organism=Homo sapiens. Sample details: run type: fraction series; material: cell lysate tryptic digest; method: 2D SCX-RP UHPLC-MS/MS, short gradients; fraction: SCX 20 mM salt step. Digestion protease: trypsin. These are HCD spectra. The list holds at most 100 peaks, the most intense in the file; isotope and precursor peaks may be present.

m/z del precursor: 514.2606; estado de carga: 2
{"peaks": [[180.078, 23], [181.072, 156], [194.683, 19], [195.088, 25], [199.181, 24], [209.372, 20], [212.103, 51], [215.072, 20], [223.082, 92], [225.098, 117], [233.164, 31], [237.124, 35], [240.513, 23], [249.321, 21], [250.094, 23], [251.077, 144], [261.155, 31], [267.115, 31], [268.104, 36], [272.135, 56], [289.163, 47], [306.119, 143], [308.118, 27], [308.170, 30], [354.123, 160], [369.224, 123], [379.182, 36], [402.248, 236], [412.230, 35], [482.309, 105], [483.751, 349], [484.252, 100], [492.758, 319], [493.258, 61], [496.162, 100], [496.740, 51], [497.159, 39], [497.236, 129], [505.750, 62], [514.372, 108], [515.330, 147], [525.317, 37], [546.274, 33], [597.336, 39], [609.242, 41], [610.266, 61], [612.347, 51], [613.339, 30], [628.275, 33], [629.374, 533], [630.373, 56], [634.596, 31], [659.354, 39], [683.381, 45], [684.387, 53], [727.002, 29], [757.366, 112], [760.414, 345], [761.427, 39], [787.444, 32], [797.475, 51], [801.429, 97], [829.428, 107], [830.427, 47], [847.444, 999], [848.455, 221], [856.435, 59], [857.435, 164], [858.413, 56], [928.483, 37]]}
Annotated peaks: 847.444 y7, 629.374 y5, 760.414 y6, 402.248 y3, 848.455 y7+i, 181.072 b1, 829.428 y7-H2O, 496.162 b4-NH3, 505.750 parent-NH3²⁺, 630.373 y5+i, 272.135 y2-NH3, 612.347 y5-NH3, 289.163 y2, 830.427 y7-H2O+i, 609.242 b5-NH3, 268.104 b2, 250.094 b2-H2O
Proposed sequence: [+43.0058]-HSMNILNR (confidence 99%)
Modifications: carbamylation on the N-terminus
Formula: C41H70N16O13S
Error: +3.6 ppm
Share of listed intensity explained: 45%